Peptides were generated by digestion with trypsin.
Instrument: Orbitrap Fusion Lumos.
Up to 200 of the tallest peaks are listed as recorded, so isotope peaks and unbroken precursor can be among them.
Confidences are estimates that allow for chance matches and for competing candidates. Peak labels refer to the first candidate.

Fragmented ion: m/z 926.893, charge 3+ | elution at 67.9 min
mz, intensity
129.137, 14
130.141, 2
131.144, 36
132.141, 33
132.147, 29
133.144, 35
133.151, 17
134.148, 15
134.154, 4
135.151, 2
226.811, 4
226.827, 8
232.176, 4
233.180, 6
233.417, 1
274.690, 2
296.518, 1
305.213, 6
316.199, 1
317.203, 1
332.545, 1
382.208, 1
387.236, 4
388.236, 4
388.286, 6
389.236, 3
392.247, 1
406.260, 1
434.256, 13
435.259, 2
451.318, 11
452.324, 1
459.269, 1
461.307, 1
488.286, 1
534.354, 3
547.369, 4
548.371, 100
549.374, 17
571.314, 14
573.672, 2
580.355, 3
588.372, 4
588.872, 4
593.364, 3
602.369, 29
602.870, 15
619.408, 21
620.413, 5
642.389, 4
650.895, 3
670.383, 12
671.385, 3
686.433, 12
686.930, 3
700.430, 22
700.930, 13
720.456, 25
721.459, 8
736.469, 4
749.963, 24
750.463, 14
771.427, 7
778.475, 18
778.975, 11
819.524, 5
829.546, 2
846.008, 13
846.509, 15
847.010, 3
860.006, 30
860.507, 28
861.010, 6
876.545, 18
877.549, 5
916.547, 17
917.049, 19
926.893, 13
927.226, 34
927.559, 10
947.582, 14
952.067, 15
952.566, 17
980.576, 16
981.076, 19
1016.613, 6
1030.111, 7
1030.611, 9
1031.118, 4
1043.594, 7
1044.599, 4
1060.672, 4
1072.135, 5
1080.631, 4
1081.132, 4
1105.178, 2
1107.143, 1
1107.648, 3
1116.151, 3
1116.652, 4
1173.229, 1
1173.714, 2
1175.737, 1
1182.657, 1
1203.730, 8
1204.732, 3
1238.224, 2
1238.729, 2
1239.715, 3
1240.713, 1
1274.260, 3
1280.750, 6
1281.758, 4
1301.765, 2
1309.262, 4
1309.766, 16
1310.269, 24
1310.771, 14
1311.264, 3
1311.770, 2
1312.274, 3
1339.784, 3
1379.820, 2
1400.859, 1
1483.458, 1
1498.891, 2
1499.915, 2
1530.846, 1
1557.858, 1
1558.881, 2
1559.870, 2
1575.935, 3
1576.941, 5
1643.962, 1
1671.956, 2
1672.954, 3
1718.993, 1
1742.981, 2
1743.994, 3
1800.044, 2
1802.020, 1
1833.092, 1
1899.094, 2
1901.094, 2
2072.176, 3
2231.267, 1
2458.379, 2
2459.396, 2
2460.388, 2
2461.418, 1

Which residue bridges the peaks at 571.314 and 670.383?
They sit 99.069 apart, and that matches valine (V) (residue mass 99.068).

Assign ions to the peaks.
451.318 y1 +K(+304.21); 548.371 y2 +P; 274.690 y2(2+); 619.408 y3 +A; 720.456 y4 +T; 819.524 y5 +V; 876.545 y6 +G; 947.582 y7 +A; 1060.672 y8 +I; 1280.750 y10 +GY; 1379.820 y11 +V; 1575.935 y13 +PV; 434.256 b1 +(+304.21)-E; 571.314 b2 +H; 670.383 b3 +V; 771.427 b4 +T; 1203.730 b5 +K(+304.21); 602.369 b5(2+); 650.895 b6(2+) +P; 700.430 b7(2+) +V; 749.963 b8(2+) +V; 778.475 b9(2+) +G; 1718.993 b10 +Y; 860.006 b10(2+); 916.547 b11(2+) +I; 952.067 b12(2+) +A; 980.576 b13(2+) +G; 1030.111 b14(2+) +V; 1080.631 b15(2+) +T; 1116.151 b16(2+) +A; 593.364 b5-H2O(2+); 1107.143 b16-H2O(2+); 1107.648 b16-NH3(2+); 406.260 a1; 642.389 a3; 1175.737 a5; 926.893 prec(3+); 534.354 int. TK(+304.21); 305.213 whole tag; 129.137 tag reporter; 130.141 tag reporter; 131.144 tag reporter; 132.141 tag reporter; 132.147 tag reporter; 133.144 tag reporter; 133.151 tag reporter; 134.148 tag reporter; 134.154 tag reporter; 135.151 tag reporter; 435.259 b1 M+1; 452.324 y1 M+1; 549.374 y2 M+1; 602.870 b5(2+) M+1; 620.413 y3 M+1; 671.385 b3 M+1; 700.930 b7(2+) M+1; 721.459 y4 M+1; 750.463 b8(2+) M+1; 778.975 b9(2+) M+1; 860.507 b10(2+) M+1; 861.010 b10(2+) M+2; 877.549 y6 M+1; 917.049 b11(2+) M+1; 927.226 prec(3+) M+1; 927.559 prec(3+) M+2; 952.566 b12(2+) M+1; 981.076 b13(2+) M+1; 1030.611 b14(2+) M+1; 1031.118 b14(2+) M+2; 1081.132 b15(2+) M+1; 1116.652 b16(2+) M+1; 1204.732 b5 M+1; 1281.758 y10 M+1; 1576.941 y13 M+1

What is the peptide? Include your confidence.
(+304.21)-EHVTK(+304.21)PVVGYIAGVTAPK(+304.21) 0.99

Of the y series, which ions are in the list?
y1, y2, y3, y4, y5, y6, y7, y8, y10, y11 and y13.

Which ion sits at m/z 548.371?
Peak m/z 548.371 -> y2: the last 2 residues (PK), charge 1+.